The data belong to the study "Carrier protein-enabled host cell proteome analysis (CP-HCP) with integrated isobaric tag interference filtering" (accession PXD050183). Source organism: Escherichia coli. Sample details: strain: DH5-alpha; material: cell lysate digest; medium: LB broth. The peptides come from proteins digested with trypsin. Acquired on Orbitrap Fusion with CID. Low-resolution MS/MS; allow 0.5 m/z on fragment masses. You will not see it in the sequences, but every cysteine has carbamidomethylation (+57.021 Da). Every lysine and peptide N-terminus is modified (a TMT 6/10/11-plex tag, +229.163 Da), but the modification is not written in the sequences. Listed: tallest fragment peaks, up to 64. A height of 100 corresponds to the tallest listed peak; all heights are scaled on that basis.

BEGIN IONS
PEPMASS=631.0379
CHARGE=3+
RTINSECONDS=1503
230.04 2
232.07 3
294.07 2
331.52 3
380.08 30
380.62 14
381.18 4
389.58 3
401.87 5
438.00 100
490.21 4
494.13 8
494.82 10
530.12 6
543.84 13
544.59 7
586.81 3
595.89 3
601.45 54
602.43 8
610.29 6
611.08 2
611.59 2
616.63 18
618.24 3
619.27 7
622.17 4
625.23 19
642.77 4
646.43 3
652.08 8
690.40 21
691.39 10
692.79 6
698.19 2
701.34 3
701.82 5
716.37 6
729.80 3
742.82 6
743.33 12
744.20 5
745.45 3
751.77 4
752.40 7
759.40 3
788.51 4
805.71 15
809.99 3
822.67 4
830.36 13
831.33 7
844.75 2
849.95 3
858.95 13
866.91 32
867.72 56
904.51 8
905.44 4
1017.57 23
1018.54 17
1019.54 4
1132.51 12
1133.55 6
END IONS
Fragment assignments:
b3(2+): 380.08
b4(2+): 438.00
y4: 490.21
b6(2+): 543.84
b7(2+): 601.45
prec-H2O(3+): 625.23
y6: 690.40
y6+i: 691.39
b10-H2O(2+) or b10-NH3(2+): 743.33
b3: 759.40
b12(2+): 858.95
y8: 904.51
y8+i: 905.44
y9: 1017.57
y9+i: 1018.54
y10: 1132.51
y10+i: 1133.55
Likeliest peptide: KGDDIVDTVTLTR, probability 0.99
Calculated monoisotopic mass: 1890.0828 Da | Precursor mass error: +4.8 ppm | Explained intensity: 51% | Cleavages seen: 7 of 12 | Source protein: Elongation factor P-like protein (yeiP, P0A6P0) | Protein positions: 57-69 | Species: Escherichia coli | Measured neutral mass: 1890.092 Da